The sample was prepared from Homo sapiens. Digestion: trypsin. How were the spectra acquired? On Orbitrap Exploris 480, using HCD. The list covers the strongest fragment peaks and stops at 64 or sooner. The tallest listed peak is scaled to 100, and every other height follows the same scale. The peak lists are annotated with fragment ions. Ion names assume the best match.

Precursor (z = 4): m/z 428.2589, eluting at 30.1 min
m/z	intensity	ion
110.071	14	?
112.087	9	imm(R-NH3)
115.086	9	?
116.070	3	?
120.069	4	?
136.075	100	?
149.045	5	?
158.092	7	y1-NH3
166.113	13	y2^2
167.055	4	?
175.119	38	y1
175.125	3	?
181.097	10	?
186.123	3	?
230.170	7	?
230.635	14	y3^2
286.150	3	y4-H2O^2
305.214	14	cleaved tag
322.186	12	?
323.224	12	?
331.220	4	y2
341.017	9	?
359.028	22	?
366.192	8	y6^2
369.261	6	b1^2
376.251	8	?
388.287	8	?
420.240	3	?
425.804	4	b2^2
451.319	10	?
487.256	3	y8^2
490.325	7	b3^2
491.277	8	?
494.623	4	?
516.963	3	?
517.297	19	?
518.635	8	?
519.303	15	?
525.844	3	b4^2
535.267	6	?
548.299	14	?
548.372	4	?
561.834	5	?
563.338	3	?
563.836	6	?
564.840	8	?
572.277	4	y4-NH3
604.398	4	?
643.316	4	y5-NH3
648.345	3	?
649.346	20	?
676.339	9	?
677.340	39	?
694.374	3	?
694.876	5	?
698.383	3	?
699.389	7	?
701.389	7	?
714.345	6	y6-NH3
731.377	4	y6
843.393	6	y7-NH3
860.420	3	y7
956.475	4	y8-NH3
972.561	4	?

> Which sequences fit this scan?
{"[+304.2071]-K[+304.2071]LEAAEERR": "confident"}

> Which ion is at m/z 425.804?
Peak m/z 425.804 -> b2^2: the first 2 residues (KL), charge 2+.

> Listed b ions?
b1, b2, b3 and b4.